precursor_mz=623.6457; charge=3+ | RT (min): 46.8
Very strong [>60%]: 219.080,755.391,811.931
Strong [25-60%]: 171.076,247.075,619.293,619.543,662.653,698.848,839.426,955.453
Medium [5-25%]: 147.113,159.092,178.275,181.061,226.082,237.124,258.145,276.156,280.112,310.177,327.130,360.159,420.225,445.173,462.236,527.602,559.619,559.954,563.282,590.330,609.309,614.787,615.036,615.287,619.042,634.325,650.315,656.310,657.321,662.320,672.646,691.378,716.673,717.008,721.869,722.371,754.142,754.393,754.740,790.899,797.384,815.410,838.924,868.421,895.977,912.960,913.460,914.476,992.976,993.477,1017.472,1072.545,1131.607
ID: DMLLERGVSAFSTWEK [very strong]
Modified residues: none
Monoisotopic mass: 1867.9138 Da
Precursor mass error: +0.8 ppm
Backbone bonds with an ion: 13 of 15
Observed mass: 1867.915 Da
Stretches of unproven order: D1-M2, R6-G7
Peak annotations: 811.931 (y14++); 219.080 (a2+); 755.391 (y13++); 247.075 (b2+); 698.848 (y12++); 955.453 (y8+); 650.315 (y5+); 797.384 (y6+); 147.113 (y1+); 159.092 (Imm-W); 914.476 (b8+); 360.159 (b3+); 462.236 (y3+); 815.410 (b7+); 276.156 (y2+); 1072.545 (b10+); 634.325 (y11++); 868.421 (y7+); 563.282 (y4+); 258.145 (y2-H2O+)

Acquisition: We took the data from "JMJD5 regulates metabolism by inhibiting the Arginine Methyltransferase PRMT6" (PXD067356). Organisms in this study: Homo sapiens and Mus musculus. The sample: genotype: JMJD5 catalytically dead mutant. Cleaved with trypsin. The fragmentation method was HCD, and the measurements were made on Orbitrap Fusion Lumos.